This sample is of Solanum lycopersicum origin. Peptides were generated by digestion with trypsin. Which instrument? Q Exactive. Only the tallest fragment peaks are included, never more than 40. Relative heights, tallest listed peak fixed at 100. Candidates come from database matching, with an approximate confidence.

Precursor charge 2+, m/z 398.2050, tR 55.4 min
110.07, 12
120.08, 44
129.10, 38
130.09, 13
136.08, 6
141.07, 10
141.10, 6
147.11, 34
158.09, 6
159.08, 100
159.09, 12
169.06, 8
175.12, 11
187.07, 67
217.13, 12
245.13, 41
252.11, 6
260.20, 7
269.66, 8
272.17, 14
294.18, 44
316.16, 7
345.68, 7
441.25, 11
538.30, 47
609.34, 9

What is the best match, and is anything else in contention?
1. DAAPFFK (confidence 99%)

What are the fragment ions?
a2	159.08
b2	187.07
y4	538.30
y2	294.18
immonium F	120.08
int PF	245.13
y1-H2O	129.10
y1	147.11
y1-NH3	130.09
int PF-CO	217.13
y3	441.25
y5	609.34
y4^2+	269.66
b2-H2O	169.06

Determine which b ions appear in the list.
b2.

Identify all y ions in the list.
y1, y2, y3, y4 and y5.

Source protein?
Protein transport protein SEC23 (LOC101255494, A0A3Q7GM68), residues 339 to 345 (shared; other genes: 1).